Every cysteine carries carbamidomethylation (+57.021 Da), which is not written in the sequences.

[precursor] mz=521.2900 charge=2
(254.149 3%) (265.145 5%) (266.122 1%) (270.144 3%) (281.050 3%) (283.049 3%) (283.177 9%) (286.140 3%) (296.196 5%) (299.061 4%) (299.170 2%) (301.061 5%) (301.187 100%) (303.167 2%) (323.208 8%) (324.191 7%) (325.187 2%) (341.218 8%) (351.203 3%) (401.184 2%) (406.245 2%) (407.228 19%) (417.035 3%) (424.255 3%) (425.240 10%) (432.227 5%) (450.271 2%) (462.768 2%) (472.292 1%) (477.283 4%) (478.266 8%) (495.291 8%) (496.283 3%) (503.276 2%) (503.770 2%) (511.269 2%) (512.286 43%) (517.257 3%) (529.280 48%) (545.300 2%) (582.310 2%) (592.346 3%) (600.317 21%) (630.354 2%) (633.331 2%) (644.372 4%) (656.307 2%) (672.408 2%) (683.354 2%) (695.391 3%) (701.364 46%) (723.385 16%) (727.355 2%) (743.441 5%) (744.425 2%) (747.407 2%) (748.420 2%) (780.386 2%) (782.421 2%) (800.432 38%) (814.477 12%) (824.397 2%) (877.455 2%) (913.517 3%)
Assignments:
  301.187 y3
  432.227 y4
  529.280 y5
  265.145 y5(2+)
  600.317 y6
  701.364 y7
  800.432 y8
  913.517 y9
  341.218 b3
  283.177 y3-H2O
  683.354 y7-H2O
  782.421 y8-H2O
  323.208 b3-H2O
  324.191 b3-NH3
  424.255 b4-H2O
  425.240 b4-NH3
  495.291 b5-H2O
  592.346 b6-H2O
  723.385 b7-H2O
  877.455 b9-H2O
  512.286 p-H2O(2+)
  270.144 int(TAP)
  401.184 int(TAPM)
First choice: QLVTAPMPGK, very high
Mods: none
Elemental formula: C46H80N12O13S
Calculated mass: 1040.5689 Da
Share of listed intensity explained: 74%
Bond coverage: 7 of 9
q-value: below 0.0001
From protein: Acetyl-CoA carboxylase biotin carboxyl carrier protein subunit (BHS09_05700, A0AAE6FWP3)
Residues: 101-110
Protein's organism: Myxococcus xanthus
Precursor neutral mass: 1040.565 Da

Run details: Species: Myxococcus xanthus. Experimental condition: material: cells; treatment: biotin 100 µM and cephalexin 35 µg/ml; time: 4 h; medium: 1% CTT liquid medium; extract: streptavidin enrichment of biotinylated proteins, on-bead tryptic digest. The digesting enzyme was trypsin. The peptide ions were fragmented by HCD; the mass spectrometer was Orbitrap Exploris 480.